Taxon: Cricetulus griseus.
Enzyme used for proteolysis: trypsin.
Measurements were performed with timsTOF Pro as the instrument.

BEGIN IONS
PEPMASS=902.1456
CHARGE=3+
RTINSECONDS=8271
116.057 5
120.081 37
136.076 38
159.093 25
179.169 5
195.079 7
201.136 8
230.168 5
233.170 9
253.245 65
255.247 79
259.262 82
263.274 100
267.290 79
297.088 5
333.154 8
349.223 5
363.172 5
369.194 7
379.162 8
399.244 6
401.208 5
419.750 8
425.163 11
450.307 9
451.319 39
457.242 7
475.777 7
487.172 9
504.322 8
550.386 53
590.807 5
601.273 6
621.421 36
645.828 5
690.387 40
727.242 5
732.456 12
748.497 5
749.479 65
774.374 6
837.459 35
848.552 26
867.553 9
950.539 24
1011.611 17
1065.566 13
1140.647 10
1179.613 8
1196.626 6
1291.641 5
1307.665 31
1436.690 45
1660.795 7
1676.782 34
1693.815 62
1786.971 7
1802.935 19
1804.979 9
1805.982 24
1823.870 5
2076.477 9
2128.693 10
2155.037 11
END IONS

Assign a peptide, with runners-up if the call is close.
#1 [TMTpro]-QAWFIDNQEQEYVQAVK[TMTpro] | 0.99

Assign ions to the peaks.
120.081 immonium F | 136.076 immonium Y | 159.093 immonium W | 451.319 y1 | 550.386 y2 | 621.421 y3 | 690.387 b3 | 732.456 y4-NH3 | 749.479 y4 | 837.459 b4 | 848.552 y5 | 950.539 b5 | 1011.611 y6 | 1065.566 b6 | 1140.647 y7 | 1179.613 b7 | 1307.665 b8 | 1436.690 b9 | 1676.782 b11-NH3 | 1693.815 b11 | 2155.037 b15

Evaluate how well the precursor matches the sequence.
The deviation from the calculated m/z of 902.1457 is -0.1 ppm.

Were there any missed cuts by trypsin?
No.

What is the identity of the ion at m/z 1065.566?
The identity of the m/z 1065.566 peak is b6: the first 6 residues (QAWFID), charge 1+.